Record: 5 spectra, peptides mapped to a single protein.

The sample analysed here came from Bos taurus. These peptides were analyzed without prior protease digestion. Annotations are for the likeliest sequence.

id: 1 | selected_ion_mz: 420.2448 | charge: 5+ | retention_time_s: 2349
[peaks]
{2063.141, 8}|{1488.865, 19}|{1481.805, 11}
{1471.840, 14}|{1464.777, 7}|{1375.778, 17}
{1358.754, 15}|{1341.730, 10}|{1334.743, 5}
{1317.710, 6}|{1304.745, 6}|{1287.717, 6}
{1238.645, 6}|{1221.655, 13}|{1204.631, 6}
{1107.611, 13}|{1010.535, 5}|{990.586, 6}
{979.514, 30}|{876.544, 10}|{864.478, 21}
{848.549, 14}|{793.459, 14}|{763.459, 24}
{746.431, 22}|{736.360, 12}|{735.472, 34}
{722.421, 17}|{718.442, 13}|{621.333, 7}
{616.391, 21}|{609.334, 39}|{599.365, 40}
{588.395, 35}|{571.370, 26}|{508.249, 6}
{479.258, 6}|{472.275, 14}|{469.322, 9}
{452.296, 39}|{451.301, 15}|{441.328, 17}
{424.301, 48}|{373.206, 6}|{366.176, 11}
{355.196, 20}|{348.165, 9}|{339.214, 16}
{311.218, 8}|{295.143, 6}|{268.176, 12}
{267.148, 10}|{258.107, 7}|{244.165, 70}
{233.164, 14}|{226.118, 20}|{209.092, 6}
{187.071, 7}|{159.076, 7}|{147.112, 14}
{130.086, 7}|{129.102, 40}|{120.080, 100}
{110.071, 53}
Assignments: 147.112 y_1 +K | 244.165 y_2 +P | 373.206 y_3 +E | 472.275 y_4 +V | 609.334 y_5 +H | 722.421 y_6 +L | 793.459 y_7 +A | 979.514 y_9 +DA | 1107.611 y_10 +K | 1221.655 y_11 +N | 1334.743 y_12 +L | 1481.805 y_13 +F | 469.322 b_4 | 616.391 b_5 +F | 763.459 b_6 +F | 876.544 b_7 +L | 990.586 b_8 +N | 1304.745 b_11 +KDA | 1375.778 b_12 +A | 1488.865 b_13 +L | 129.102 y_1-H2O | 130.086 y_1-NH3 | 355.196 y_3-H2O | 1204.631 y_11-NH3 | 1317.710 y_12-NH3 | 1464.777 y_13-NH3 | 268.176 b_2-NH3 | 339.214 b_3-NH3 | 452.296 b_4-NH3 | 599.365 b_5-NH3 | 746.431 b_6-NH3 | 1287.717 b_11-NH3 | 1358.754 b_12-NH3 | 1471.840 b_13-NH3 | 441.328 a_4 | 588.395 a_5 | 848.549 a_7 | 159.076 internal-DA-CO | 187.071 internal-DA | 258.107 internal-DAA | 267.148 internal-FF-CO | 295.143 internal-FF | 348.165 internal-HVE-H2O | 366.176 internal-HVE | 479.258 internal-LHVE | 110.071 Imm-H | 120.080 Imm-F
Candidate sequences:
#1 KRALFFLNKDAALHVEPK, 99%

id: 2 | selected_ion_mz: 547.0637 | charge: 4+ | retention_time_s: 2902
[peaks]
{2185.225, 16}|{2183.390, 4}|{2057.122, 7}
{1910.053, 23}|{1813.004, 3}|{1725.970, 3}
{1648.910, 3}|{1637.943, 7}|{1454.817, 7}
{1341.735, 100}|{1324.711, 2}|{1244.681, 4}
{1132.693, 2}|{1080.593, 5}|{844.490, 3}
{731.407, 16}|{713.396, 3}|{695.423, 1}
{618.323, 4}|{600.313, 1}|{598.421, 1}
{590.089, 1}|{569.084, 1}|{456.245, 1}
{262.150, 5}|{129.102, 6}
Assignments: 262.150 y_2 +SR | 1244.681 y_10 | 1341.735 y_11 +P | 1454.817 y_12 +I | 1725.970 y_15 +GTL | 1813.004 y_16 +S | 1910.053 y_17 +P | 2057.122 y_18 +F | 618.323 b_6 | 731.407 b_7 +L | 844.490 b_8 +I | 1324.711 y_11-NH3 | 600.313 b_6-H2O | 713.396 b_7-H2O | 2185.225 precursor | 456.245 internal-PSGTL
Candidate sequences:
#1 KFPSGTLIPNGKRIIWDSR, 99%

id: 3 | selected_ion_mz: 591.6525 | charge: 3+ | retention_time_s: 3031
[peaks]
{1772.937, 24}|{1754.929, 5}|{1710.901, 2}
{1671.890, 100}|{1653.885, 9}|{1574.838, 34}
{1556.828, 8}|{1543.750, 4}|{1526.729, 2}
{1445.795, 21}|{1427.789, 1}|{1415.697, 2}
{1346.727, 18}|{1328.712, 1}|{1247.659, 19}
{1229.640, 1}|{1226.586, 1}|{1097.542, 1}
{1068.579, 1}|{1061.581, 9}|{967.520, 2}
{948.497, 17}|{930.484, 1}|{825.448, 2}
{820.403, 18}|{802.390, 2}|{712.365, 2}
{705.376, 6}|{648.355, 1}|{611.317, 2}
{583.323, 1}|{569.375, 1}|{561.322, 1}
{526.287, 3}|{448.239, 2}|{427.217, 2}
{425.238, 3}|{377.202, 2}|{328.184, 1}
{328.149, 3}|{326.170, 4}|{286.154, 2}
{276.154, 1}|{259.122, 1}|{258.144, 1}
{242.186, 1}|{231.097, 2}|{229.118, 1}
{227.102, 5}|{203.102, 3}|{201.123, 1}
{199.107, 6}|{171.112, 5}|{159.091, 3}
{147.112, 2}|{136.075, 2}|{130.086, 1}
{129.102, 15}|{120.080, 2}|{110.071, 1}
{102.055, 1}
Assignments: 147.112 y_1 +K | 276.154 y_2 +E | 377.202 y_3 +T | 448.239 y_4 +A | 561.322 y_5 +L | 648.355 y_6 +S | 705.376 y_7 +G | 820.403 y_8 +D | 948.497 y_9 +K | 1061.581 y_10 +L | 1247.659 y_11 +W | 1346.727 y_12 +V | 1445.795 y_13 +V | 1574.838 y_14 +E | 1671.890 y_15 +P | 199.107 b_2 +TP | 328.149 b_3 +E | 427.217 b_4 +V | 526.287 b_5 +V | 712.365 b_6 +W | 825.448 b_7 +L | 1068.579 b_9 +KD | 129.102 y_1-H2O | 130.086 y_1-NH3 | 258.144 y_2-H2O | 802.390 y_8-H2O | 930.484 y_9-H2O | 1229.640 y_11-H2O | 1328.712 y_12-H2O | 1427.789 y_13-H2O | 1556.828 y_14-H2O | 1653.885 y_15-H2O | 171.112 a_2 | 1772.937 precursor | 201.123 internal-SL | 203.102 internal-TE-CO | 227.102 internal-PE | 229.118 internal-EV | 231.097 internal-TE | 242.186 internal-LK | 286.154 internal-VW | 326.170 internal-PEV | 328.184 internal-EVV | 425.238 internal-PEVV | 611.317 internal-PEVVW | 102.055 Imm-E | 159.091 Imm-W
Candidate sequences:
#1 TPEVVWLKDGSLATEK, 99%

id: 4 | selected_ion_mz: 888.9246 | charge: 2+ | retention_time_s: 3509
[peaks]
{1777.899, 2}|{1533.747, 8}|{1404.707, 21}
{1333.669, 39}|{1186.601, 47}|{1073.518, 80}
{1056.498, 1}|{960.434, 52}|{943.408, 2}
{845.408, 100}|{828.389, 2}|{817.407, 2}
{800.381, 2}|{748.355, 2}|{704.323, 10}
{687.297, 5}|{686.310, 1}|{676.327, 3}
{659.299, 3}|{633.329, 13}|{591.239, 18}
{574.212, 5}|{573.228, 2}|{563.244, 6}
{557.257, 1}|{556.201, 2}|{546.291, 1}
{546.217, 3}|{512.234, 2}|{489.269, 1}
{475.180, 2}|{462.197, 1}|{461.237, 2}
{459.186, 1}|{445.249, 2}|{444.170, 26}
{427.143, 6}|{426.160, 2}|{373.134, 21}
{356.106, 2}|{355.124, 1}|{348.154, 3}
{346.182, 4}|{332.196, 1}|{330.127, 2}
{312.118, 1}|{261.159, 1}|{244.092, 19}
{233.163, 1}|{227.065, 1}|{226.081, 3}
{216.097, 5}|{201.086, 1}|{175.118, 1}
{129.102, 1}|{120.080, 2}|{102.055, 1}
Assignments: 175.118 y_1 +R | 346.182 y_3 +GN | 445.249 y_4 +V | 633.329 y_6 +ST | 748.355 y_7 +D | 845.408 y_8 +P | 960.434 y_9 +D | 1073.518 y_10 +L | 1186.601 y_11 +I | 1333.669 y_12 +F | 1404.707 y_13 +A | 1533.747 y_14 +E | 244.092 b_2 +NE | 373.134 b_3 +E | 444.170 b_4 +A | 591.239 b_5 +F | 704.323 b_6 +I | 817.407 b_7 +L | 943.408 y_9-NH3 | 1056.498 y_10-NH3 | 226.081 b_2-H2O | 227.065 b_2-NH3 | 355.124 b_3-H2O | 356.106 b_3-NH3 | 426.160 b_4-H2O | 427.143 b_4-NH3 | 573.228 b_5-H2O | 574.212 b_5-NH3 | 686.310 b_6-H2O | 687.297 b_6-NH3 | 800.381 b_7-NH3 | 216.097 a_2 | 563.244 a_5 | 676.327 a_6 | 201.086 internal-EA | 233.163 internal-FI-CO | 261.159 internal-FI | 312.118 internal-EEA-H2O | 330.127 internal-EEA | 332.196 internal-AFI | 348.154 internal-EAF | 461.237 internal-EAFI | 489.269 internal-FILD | 557.257 internal-PDSTVG | 102.055 Imm-E | 120.080 Imm-F
Candidate sequences:
#1 NEEAFILDPDSTVGNR, 99%

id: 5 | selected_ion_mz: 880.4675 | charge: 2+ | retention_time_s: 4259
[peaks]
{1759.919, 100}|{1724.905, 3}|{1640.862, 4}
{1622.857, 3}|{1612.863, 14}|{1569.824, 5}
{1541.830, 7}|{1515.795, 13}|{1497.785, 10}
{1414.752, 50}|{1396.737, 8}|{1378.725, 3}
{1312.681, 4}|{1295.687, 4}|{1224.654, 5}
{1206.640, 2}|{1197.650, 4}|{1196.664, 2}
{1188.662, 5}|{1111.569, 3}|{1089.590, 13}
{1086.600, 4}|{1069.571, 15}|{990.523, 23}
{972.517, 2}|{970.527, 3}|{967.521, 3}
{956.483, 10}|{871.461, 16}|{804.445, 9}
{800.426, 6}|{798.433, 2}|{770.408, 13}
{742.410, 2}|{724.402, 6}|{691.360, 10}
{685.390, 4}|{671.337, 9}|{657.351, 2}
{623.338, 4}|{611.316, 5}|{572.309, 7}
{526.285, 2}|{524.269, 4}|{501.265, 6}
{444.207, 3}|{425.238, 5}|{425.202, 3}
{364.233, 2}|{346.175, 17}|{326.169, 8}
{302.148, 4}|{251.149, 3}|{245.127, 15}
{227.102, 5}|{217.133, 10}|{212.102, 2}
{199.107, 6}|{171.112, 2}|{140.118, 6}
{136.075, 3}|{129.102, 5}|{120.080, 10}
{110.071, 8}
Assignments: 691.360 y_7 | 804.445 y_8 +L | 990.523 y_9 +W | 1089.590 y_10 +V | 1188.662 y_11 +V | 1414.752 y_13 +PE | 1515.795 y_14 +T | 1612.863 y_15 +P | 245.127 b_2 +FP | 346.175 b_3 +T | 671.337 b_6 +PEV | 770.408 b_7 +V | 956.483 b_8 +W | 1069.571 b_9 +L | 1312.681 b_11 +KD | 1569.824 b_14 +GSL | 1640.862 b_15 +A | 972.517 y_9-H2O | 1396.737 y_13-H2O | 1497.785 y_14-H2O | 1622.857 b_15-H2O | 217.133 a_2 | 742.410 a_7 | 1541.830 a_14 | 871.461 precursor-H2O 2+ | 1759.919 precursor | 171.112 internal-PT-CO | 199.107 internal-PT | 227.102 internal-PE | 326.169 internal-PEV | 425.202 internal-PTPE | 425.238 internal-PEVV | 524.269 internal-PTPEV | 611.316 internal-PEVVW | 623.338 internal-PTPEVV | 724.402 internal-PEVVWL | 120.080 Imm-F
Candidate sequences:
#1 FPTPEVVWLKDGSLAT, 99%

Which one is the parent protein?
Vascular endothelial growth factor receptor 1 (FLT1, A0AAA9SN20).

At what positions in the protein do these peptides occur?
KFPSGTLIPNGKRIIWDSR (302-320), FPTPEVVWLKDGSLAT (493-508), TPEVVWLKDGSLATEK (495-510), NEEAFILDPDSTVGNR (617-632), KRALFFLNKDAALHVEPK (1055-1072).

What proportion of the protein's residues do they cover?
Residues covered: 71; residues in the protein: 1467; coverage: 5%.